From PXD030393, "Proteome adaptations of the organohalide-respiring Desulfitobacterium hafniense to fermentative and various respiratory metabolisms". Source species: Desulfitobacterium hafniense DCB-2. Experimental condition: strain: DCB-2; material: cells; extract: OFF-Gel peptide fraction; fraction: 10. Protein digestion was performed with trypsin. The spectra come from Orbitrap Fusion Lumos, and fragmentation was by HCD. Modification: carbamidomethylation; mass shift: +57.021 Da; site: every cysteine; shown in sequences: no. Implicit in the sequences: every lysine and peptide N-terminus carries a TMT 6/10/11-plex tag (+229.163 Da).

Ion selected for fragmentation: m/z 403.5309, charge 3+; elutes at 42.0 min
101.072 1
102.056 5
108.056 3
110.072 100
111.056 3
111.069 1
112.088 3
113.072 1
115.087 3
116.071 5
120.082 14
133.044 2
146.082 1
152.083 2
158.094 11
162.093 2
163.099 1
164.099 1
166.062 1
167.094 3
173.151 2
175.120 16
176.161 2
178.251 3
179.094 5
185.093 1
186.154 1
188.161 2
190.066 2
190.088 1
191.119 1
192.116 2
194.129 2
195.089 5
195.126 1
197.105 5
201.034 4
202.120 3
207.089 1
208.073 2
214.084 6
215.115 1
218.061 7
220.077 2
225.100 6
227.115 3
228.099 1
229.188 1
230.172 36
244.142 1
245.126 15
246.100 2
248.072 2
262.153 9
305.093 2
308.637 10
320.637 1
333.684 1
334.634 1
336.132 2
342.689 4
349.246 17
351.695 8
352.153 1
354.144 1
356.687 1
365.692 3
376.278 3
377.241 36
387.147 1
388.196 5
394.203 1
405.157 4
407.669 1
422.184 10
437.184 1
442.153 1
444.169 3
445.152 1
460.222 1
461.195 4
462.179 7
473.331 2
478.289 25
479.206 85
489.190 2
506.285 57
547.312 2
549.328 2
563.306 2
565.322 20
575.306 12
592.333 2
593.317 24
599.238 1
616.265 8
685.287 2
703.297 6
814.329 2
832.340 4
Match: FESHGCSR (very strong)
Mods: only the fixed ones
Calculated mass: 1207.5607 Da
Error: +8.4 ppm
Intensity explained: 84%
Bond coverage: 7 of 7
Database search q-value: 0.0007
Neutral mass: 1207.571 Da
What each peak is:
175.120  y1
262.153  y2
422.184  y3
479.206  y4
616.265  y5
308.637  y5++
703.297  y6
352.153  y6++
832.340  y7
377.241  b1
506.285  b2
593.317  b3
365.692  b4++
394.203  b5++
158.094  y1-NH3
244.142  y2-H2O
245.126  y2-NH3
405.157  y3-NH3
461.195  y4-H2O
462.179  y4-NH3
599.238  y5-NH3
685.287  y6-H2O
814.329  y7-H2O
407.669  y7-H2O++
575.306  b3-H2O
356.687  b4-H2O++
349.246  a1
478.289  a2
565.322  a3
167.094  internal HG-CO
190.066  internal GC-CO
195.089  internal HG
197.105  internal SH-CO
207.089  internal SH-H2O
218.061  internal GC
220.077  internal CS-CO
225.100  internal SH
248.072  internal CS
305.093  internal GCS
336.132  internal ESH-H2O
354.144  internal ESH
442.153  internal SHGC
102.056  immonium E
110.072  immonium H
112.088  immonium R-NH3
120.082  immonium F
133.044  immonium C(cam)
230.172  cleaved tag